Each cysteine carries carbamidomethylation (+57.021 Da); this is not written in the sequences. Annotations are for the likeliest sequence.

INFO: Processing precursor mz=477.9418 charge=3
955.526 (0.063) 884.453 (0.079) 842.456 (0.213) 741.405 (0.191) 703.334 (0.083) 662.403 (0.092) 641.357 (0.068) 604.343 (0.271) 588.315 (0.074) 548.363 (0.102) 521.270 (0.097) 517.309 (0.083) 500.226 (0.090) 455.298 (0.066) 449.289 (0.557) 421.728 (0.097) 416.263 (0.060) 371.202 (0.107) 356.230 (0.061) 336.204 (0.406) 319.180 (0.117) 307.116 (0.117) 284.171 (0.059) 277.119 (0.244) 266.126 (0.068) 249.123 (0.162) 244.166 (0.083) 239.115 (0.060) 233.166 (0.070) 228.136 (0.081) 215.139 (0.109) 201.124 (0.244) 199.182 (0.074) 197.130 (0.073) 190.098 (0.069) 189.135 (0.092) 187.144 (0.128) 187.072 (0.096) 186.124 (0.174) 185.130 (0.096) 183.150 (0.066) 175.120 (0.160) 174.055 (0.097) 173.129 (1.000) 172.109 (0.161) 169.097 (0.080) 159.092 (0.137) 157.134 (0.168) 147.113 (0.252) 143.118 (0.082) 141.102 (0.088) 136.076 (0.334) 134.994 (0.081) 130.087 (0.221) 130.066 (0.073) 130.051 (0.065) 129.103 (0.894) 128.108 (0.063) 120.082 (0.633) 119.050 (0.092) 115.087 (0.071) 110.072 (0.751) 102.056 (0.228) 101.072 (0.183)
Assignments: 189.135 is y1; 336.204 is y2; 449.289 is y3; 548.363 is y4; 662.403 is y5; 356.230 is b3; 455.298 is b4; 641.357 is b6; 884.453 is b8; 172.109 is y1-NH3; 319.180 is y2-NH3; 101.072 is imm. Q; 102.056 is imm. E; 120.082 is imm. F
Interpretation: KVQVGEENVLFR[+14.0157] (very likely, 90%)
Mods: methylation on R12 | Matched intensity: 26% | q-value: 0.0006 | Order not fixed by the main ion series: K1-Q3, G5-E6

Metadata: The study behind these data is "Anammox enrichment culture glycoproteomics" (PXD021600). Organisms in this study: Candidatus Kuenenia stuttgartensis and Candidatus Brocadia sapporoensis. Proteolytic enzyme: trypsin. Mass spectrometer Q Exactive, fragmentation HCD.